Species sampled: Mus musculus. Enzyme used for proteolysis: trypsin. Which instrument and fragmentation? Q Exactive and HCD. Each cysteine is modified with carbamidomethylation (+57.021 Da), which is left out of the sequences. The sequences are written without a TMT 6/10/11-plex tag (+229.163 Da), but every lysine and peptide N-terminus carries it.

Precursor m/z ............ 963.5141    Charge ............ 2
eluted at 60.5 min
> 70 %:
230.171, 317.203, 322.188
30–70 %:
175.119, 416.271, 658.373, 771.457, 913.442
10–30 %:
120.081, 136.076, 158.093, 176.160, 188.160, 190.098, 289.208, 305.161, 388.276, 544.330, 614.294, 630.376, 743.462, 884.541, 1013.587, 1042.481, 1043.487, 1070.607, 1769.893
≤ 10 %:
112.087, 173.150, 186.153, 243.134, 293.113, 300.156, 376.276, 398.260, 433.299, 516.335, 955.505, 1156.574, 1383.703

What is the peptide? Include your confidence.
- SVQNLIEGLEYEFR (prob. 99%)

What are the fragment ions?
175.119 [y(1)] | 322.188 [y(2)] | 614.294 [y(4)] | 913.442 [y(7)] | 1042.481 [y(8)] | 317.203 [b(1)] | 416.271 [b(2)] | 544.330 [b(3)] | 658.373 [b(4)] | 771.457 [b(5)] | 884.541 [b(6)] | 1013.587 [b(7)] | 1070.607 [b(8)] | 158.093 [y(1)-NH3] | 305.161 [y(2)-NH3] | 398.260 [b(2)-H2O] | 289.208 [a(1)] | 388.276 [a(2)] | 516.335 [a(3)] | 630.376 [a(4)] | 743.462 [a(5)] | 243.134 [internal IE] | 293.113 [internal EY] | 300.156 [internal IEG] | 112.087 [imm(R-NH3)] | 120.081 [imm(F)] | 136.076 [imm(Y)] | 230.171 [whole tag] | 1043.487 [y(8) 13C]

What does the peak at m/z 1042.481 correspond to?
mz=1042.481; ion=y(8); description=the last 8 residues (EGLEYEFR), charge 1+

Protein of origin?
Titin (Ttn, A2ASS6), residues 32674 to 32687.

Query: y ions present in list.
y1, y2, y4, y7 and y8.